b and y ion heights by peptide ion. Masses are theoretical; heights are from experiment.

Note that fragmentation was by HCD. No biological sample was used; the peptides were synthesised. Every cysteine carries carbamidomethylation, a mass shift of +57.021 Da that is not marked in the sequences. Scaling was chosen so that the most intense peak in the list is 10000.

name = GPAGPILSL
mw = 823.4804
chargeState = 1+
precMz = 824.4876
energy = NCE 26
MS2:
767.466 | 400 (y(8))
693.393 | 3301 (b(8))
670.413 | 300 (y(7))
606.361 | 10000 (b(7))
599.376 | 2300 (y(6))
542.355 | 2600 (y(5))
493.277 | 6401 (b(6))
380.193 | 500 (b(5))
332.218 | 400 (y(3))
283.140 | 500 (b(4))
226.119 | 300 (b(3))
155.081 | 200 (b(2))
$$$$

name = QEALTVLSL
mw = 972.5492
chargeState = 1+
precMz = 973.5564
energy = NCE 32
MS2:
842.462 | 200 (b(8))
755.430 | 700 (b(7))
642.346 | 2500 (b(6))
543.277 | 2400 (b(5))
532.334 | 200 (y(5))
442.230 | 3401 (b(4))
332.218 | 800 (y(3))
329.146 | 10000 (b(3))
258.108 | 5098 (b(2))
219.134 | 600 (y(2))
$$$$

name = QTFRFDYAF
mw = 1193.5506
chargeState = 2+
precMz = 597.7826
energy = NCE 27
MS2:
1066.499 | 700 (y(8))
1029.479 | 6099 (b(8))
965.452 | 2200 (y(7))
958.442 | 5098 (b(7))
818.383 | 300 (y(6))
795.378 | 3701 (b(6))
680.352 | 300 (b(5))
515.243 | 900 (b(8)(2+))
479.725 | 1600 (b(7)(2+))
398.193 | 1000 (b(6)(2+))
267.145 | 300 (b(4)(2+))
237.123 | 3501 (y(2))
230.114 | 500 (b(2))
166.086 | 10000 (y(1))
$$$$

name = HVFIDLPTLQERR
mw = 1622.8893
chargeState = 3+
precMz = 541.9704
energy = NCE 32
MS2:
899.506 | 400 (y(7))
743.922 | 3301 (y(12)(2+))
725.398 | 500 (b(6))
694.388 | 10000 (y(11)(2+))
620.854 | 1000 (y(10)(2+))
612.314 | 600 (b(5))
564.312 | 700 (y(9)(2+))
506.799 | 5400 (y(8)(2+))
497.287 | 100 (b(4))
450.257 | 700 (y(7)(2+))
384.203 | 300 (b(3))
331.220 | 500 (y(2))
237.135 | 3000 (b(2))
175.119 | 500 (y(1))
166.114 | 500 (y(2)(2+))
$$$$

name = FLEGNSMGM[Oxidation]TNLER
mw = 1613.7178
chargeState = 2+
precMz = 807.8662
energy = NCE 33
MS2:
1467.657 | 200 (y(13))
1354.573 | 2200 (y(12))
1225.530 | 3201 (y(11))
1168.509 | 800 (y(10))
1054.466 | 2700 (y(9))
967.434 | 3101 (y(8))
836.393 | 7900 (y(7))
779.372 | 1100 (y(6))
734.332 | 100 (y(13)(2+))
677.790 | 100 (y(12)(2+))
648.299 | 400 (b(6))
632.336 | 4099 (y(5))
613.269 | 700 (y(11)(2+))
561.267 | 400 (b(5))
531.289 | 2400 (y(4))
527.736 | 200 (y(9)(2+))
484.220 | 300 (y(8)(2+))
447.224 | 600 (b(4))
417.246 | 1600 (y(3))
390.202 | 1600 (b(3))
304.162 | 2700 (y(2))
261.160 | 10000 (b(2))
175.119 | 5498 (y(1))
$$$$

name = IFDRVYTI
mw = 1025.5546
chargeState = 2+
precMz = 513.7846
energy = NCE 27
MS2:
913.478 | 9502 (y(7))
895.467 | 5200 (b(7))
794.420 | 6602 (b(6))
766.409 | 10000 (y(6))
651.382 | 700 (y(5))
631.356 | 2100 (b(5))
532.288 | 1200 (b(4))
448.237 | 600 (b(7)(2+))
397.713 | 300 (b(6)(2+))
396.213 | 200 (y(3))
376.187 | 100 (b(3))
316.182 | 200 (b(5)(2+))
261.160 | 1200 (b(2))
233.150 | 2800 (y(2))
132.102 | 3799 (y(1))
$$$$

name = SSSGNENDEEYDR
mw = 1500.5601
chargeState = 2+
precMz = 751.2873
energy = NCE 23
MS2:
1327.503 | 800 (y(11))
1240.471 | 1400 (y(10))
1212.429 | 200 (b(11))
1183.450 | 900 (y(9))
1069.407 | 2000 (y(8))
1049.365 | 500 (b(10))
940.364 | 4399 (y(7))
920.323 | 400 (b(9))
826.321 | 2200 (y(6))
791.280 | 700 (b(8))
711.294 | 1899 (y(5))
707.771 | 1300 (y(12)(2+))
676.253 | 500 (b(7))
664.255 | 10000 (y(11)(2+))
620.739 | 1200 (y(10)(2+))
592.229 | 500 (y(9)(2+))
582.252 | 2200 (y(4))
562.210 | 1300 (b(6))
453.209 | 3000 (y(3))
433.168 | 1000 (b(5))
319.125 | 400 (b(4))
290.146 | 2000 (y(2))
262.103 | 200 (b(3))
175.119 | 1100 (y(1))
175.071 | 800 (b(2))
$$$$

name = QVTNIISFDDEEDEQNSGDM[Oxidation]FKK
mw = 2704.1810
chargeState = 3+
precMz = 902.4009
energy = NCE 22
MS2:
1289.068 | 196 (y(22)(2+))
1239.534 | 4707 (y(21)(2+))
1189.010 | 1177 (y(20)(2+))
1131.989 | 1177 (y(19)(2+))
1075.447 | 10000 (y(18)(2+))
1018.905 | 7256 (y(17)(2+))
975.389 | 2354 (y(16)(2+))
903.493 | 196 (b(8))
669.393 | 588 (b(6))
556.309 | 1177 (b(5))
443.225 | 392 (b(4))
329.182 | 588 (b(3))
228.134 | 1960 (b(2))
$$$$

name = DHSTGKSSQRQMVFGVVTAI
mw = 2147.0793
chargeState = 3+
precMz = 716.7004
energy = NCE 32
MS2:
1009.000 | 200 (b(19)(2+))
973.481 | 600 (b(18)(2+))
922.957 | 2200 (b(17)(2+))
873.423 | 8398 (b(16)(2+))
823.889 | 10000 (b(15)(2+))
795.378 | 1700 (b(14)(2+))
721.844 | 3000 (b(13)(2+))
713.321 | 500 (b(7))
672.310 | 1600 (b(12)(2+))
606.789 | 500 (b(11)(2+))
559.345 | 200 (y(6))
542.760 | 200 (b(10)(2+))
498.194 | 200 (b(5))
441.173 | 500 (b(4))
403.255 | 200 (y(4))
340.125 | 1899 (b(3))
304.187 | 1200 (y(3))
253.093 | 7100 (b(2))
203.139 | 4700 (y(2))
132.102 | 4700 (y(1))
$$$$

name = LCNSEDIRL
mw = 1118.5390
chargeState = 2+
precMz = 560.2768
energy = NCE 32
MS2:
1006.462 | 2800 (y(8))
846.432 | 10000 (y(7))
732.389 | 3401 (y(6))
645.357 | 1200 (y(5))
516.314 | 1400 (y(4))
503.735 | 1000 (y(8)(2+))
494.729 | 600 (b(8)(2+))
475.197 | 100 (b(4))
401.287 | 5200 (y(3))
388.165 | 200 (b(3))
288.203 | 1400 (y(2))
274.122 | 2700 (b(2))
132.102 | 300 (y(1))
$$$$

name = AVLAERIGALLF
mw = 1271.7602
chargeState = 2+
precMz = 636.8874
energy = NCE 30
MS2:
1107.688 | 1899 (b(11))
1102.662 | 2400 (y(10))
994.604 | 10000 (b(10))
989.578 | 3000 (y(9))
918.541 | 1600 (y(8))
881.520 | 4700 (b(9))
810.483 | 600 (b(8))
789.498 | 500 (y(7))
753.462 | 700 (b(7))
640.378 | 700 (b(6))
441.264 | 1100 (b(9)(2+))
355.234 | 500 (b(4))
284.197 | 1300 (b(3))
279.170 | 3201 (y(2))
171.113 | 2800 (b(2))
166.086 | 3000 (y(1))
$$$$

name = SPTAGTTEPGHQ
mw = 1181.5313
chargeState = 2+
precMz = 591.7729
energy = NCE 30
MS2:
998.454 | 2300 (y(10))
897.406 | 3601 (y(9))
826.369 | 6899 (y(8))
769.348 | 2500 (y(7))
668.300 | 2400 (y(6))
548.257 | 2900 (y(11)(2+))
438.210 | 10000 (y(4))
414.198 | 800 (b(5))
357.177 | 1200 (b(4))
286.140 | 1801 (b(3))
284.135 | 1600 (y(2))
185.092 | 2900 (b(2))
147.076 | 5298 (y(1))
$$$$

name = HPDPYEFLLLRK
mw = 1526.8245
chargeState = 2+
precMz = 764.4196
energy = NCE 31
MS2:
1390.773 | 2142 (y(11))
1293.720 | 2959 (y(10))
1178.693 | 9590 (y(9))
1081.641 | 612 (y(8))
918.577 | 1122 (y(7))
789.535 | 1531 (y(6))
739.305 | 102 (b(6))
695.890 | 3469 (y(11)(2+))
691.367 | 2551 (b(11)(2+))
647.364 | 714 (y(10)(2+))
642.466 | 612 (y(5))
589.850 | 4592 (y(9)(2+))
541.324 | 204 (y(8)(2+))
529.382 | 510 (y(4))
416.298 | 306 (y(3))
350.146 | 2754 (b(3))
303.214 | 306 (y(2))
235.119 | 10000 (b(2))
147.113 | 714 (y(1))
$$$$

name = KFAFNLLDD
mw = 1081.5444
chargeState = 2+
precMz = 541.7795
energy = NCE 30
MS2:
949.514 | 1801 (b(8))
834.487 | 3701 (b(7))
721.403 | 9302 (b(6))
608.319 | 3401 (b(5))
494.276 | 1000 (b(4))
362.156 | 800 (y(3))
347.208 | 1000 (b(3))
249.072 | 10000 (y(2))
134.045 | 4099 (y(1))
$$$$